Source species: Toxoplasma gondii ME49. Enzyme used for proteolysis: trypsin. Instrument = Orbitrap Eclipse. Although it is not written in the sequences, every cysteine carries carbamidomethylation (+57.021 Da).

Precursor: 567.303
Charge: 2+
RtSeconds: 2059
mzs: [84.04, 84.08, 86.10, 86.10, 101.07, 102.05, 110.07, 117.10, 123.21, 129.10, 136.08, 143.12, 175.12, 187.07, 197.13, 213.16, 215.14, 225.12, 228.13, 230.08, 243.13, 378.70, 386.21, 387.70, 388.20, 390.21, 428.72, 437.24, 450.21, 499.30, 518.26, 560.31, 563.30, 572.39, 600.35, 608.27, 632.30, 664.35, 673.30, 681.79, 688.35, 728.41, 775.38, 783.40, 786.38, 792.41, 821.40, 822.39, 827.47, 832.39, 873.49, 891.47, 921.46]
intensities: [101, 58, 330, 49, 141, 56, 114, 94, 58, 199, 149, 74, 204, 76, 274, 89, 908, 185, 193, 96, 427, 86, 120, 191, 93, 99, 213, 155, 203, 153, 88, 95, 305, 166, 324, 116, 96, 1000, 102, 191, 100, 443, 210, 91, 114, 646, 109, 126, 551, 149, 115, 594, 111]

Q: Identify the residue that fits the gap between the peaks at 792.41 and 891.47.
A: The spacing comes out at 99.06. That corresponds to valine (V), residue mass 99.07.

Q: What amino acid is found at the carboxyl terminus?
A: Arginine, symbol R.

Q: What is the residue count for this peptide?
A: A total of 9 residues.

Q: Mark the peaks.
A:
y1: 175.12
y3: 450.21
y4: 563.30
y5: 664.35
y6: 792.41
y7: 891.47
b2: 243.13
y4-CH4SO: 499.30
y5-CH4SO: 600.35
y6-CH4SO: 728.41
y6-NH3: 775.38
y6-H2O(2+): 387.70
y6-NH3(2+): 388.20
y7-CH4SO: 827.47
y7-H2O(2+): 437.24
b2-H2O: 225.12
a1: 102.05
a2: 215.14
int IV: 213.16
int VQ: 228.13
imm(E-H2O): 84.04
imm(L/I): 86.10
imm(Q): 101.07

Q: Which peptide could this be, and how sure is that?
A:
- EIVQTLM[Oxidation]QR (0.99)